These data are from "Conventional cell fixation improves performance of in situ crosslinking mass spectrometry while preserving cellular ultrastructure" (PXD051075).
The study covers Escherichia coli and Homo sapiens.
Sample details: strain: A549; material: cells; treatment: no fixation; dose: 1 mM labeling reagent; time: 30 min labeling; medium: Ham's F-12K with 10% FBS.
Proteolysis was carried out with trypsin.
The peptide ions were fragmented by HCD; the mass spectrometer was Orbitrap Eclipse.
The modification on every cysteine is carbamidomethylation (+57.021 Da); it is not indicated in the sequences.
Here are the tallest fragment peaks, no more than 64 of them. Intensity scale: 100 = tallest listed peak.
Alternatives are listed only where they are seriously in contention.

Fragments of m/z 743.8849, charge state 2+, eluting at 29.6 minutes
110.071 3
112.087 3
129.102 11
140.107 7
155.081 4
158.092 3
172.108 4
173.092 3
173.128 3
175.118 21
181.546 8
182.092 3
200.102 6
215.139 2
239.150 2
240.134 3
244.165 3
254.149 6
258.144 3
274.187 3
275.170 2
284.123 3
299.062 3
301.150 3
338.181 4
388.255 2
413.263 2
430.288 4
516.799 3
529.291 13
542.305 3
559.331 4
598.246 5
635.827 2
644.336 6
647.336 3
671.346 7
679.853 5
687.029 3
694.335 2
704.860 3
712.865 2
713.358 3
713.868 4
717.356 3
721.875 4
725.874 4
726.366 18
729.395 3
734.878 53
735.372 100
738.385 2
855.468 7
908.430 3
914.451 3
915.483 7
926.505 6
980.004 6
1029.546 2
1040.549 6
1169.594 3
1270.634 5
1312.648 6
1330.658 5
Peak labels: {"175.118": "y1", "430.288": "y3", "559.331": "y4", "529.291": "y8(2+)", "644.336": "y10(2+)", "679.853": "y11(2+)", "200.102": "b2", "301.150": "b3", "1312.648": "b11", "158.092": "y1-NH3", "413.263": "y3-NH3", "542.305": "y4-NH3", "671.346": "y5-NH3", "855.468": "y6-NH3", "926.505": "y7-NH3", "1040.549": "y8-NH3", "1169.594": "y9-NH3", "1270.634": "y10-NH3", "635.827": "y10-NH3(2+)", "182.092": "b2-H2O", "284.123": "b3-NH3", "598.246": "b6-NH3", "172.108": "a2", "734.878": "precursor-H2O(2+)", "735.372": "precursor-NH3(2+)", "155.081": "int AT-H2O", "173.092": "int AT", "112.087": "imm(R-NH3)"}
Call: QATENAK[Propionyl]EEVRR
Conf.: high, 90%
Competing matches: -
Modifications: propionylation on K7
Monoisotopic mass: 1485.7536 Da
Precursor error: +1.1 ppm
Cleavages seen: 7 of 11
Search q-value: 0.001
Measured neutral mass: 1485.755 Da